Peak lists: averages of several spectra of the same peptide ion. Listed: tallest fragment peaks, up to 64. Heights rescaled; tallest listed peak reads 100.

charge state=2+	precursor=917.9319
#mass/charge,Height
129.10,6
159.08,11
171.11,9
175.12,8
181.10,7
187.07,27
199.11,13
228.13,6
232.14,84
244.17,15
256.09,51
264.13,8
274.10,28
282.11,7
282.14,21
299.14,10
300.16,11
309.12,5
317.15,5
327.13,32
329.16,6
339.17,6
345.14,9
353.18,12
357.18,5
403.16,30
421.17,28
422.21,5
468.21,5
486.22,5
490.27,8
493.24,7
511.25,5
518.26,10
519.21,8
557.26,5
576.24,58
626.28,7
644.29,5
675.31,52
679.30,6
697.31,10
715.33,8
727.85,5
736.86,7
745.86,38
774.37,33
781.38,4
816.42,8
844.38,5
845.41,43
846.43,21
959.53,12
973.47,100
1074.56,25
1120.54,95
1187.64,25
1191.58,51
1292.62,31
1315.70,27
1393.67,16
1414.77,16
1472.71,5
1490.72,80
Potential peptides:
- GESAPTTAFGAAVVGGDN(deam)GR - secure, 99%
Modified residues: deamidation on N18; Cleavages seen: 14 of 19; From protein: Outer membrane protein assembly factor BamB (bamB, P77774); Residues: 196-215; Stretches of unproven order: G1-E2, G10-A11, G15-N18
Identified fragments: 175.12 -> y(1), 232.14 -> y(2), 576.24 -> y(6), 675.31 -> y(7), 774.37 -> y(8), 845.41 -> y(9), 973.47 -> y(11), 1120.54 -> y(12), 1191.58 -> y(13), 1292.62 -> y(14), 1393.67 -> y(15), 1490.72 -> y(16), 745.86 -> y(16)^2, 781.38 -> y(17)^2, 187.07 -> b(2), 274.10 -> b(3), 345.14 -> b(4), 644.29 -> b(7), 715.33 -> b(8), 329.16 -> y(3)-H2O, 1472.71 -> y(16)-H2O, 736.86 -> y(16)-H2O^2, 256.09 -> b(3)-H2O, 327.13 -> b(4)-H2O, 626.28 -> b(7)-H2O, 844.38 -> b(9)-H2O, 159.08 -> a(2), 317.15 -> a(4), 171.11 -> internal AV, 181.10 -> internal PT-H2O, 199.11 -> internal PT, 282.14 -> internal PTT-H2O, 300.16 -> internal PTT, 357.18 -> internal SAPT, 518.26 -> internal PTTAF, 846.43 -> y(9) iso1

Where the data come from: The material is from Escherichia coli. The fragmentation method was HCD.